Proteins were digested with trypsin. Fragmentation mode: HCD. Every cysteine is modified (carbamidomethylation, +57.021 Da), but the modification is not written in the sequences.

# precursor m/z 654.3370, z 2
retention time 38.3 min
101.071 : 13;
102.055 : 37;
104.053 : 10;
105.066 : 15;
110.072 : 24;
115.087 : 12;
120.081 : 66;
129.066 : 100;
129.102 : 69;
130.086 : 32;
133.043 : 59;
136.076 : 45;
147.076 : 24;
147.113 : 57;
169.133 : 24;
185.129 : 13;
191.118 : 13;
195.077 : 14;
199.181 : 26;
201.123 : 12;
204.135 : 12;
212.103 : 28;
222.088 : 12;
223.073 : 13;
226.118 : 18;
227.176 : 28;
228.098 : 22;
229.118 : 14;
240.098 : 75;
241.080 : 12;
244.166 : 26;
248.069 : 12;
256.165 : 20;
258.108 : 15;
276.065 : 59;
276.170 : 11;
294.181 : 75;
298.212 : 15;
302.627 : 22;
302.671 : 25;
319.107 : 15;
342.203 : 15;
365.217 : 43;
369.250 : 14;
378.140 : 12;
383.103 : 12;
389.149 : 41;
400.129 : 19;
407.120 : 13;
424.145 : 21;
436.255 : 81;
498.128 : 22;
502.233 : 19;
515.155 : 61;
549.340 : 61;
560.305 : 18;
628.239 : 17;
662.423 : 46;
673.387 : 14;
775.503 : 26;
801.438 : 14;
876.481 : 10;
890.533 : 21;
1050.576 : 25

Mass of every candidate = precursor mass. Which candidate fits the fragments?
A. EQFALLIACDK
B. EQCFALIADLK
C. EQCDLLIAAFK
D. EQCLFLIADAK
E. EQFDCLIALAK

C - EQCDLLIAAFK. Matches among the b and y ions: 3 for A, 4 for B, 9 for C, 4 for D and 3 for E.

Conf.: 99%
Fragment matches: 101.071 imm Q; 102.055 a1; 120.081 imm F; 129.102 y1-H2O; 130.086 y1-NH3; 133.043 imm C(cam); 147.113 y1; 185.129 internal IA; 199.181 internal LL-CO; 201.123 internal DL-CO; 227.176 internal LL; 229.118 internal DL; 240.098 b2-H2O; 241.080 b2-NH3; 248.069 internal CD-CO; 256.165 internal IAA; 258.108 b2; 276.065 internal CD; 276.170 y2-H2O; 294.181 y2; 298.212 internal LIA; 342.203 internal DLL; 365.217 y3; 369.250 internal LIAA; 389.149 internal CDL; 400.129 b3-H2O; 436.255 y4; 502.233 internal CDLL; 515.155 b4-H2O; 549.340 y5; 628.239 b5-H2O; 662.423 y6; 775.503 y7; 890.533 y8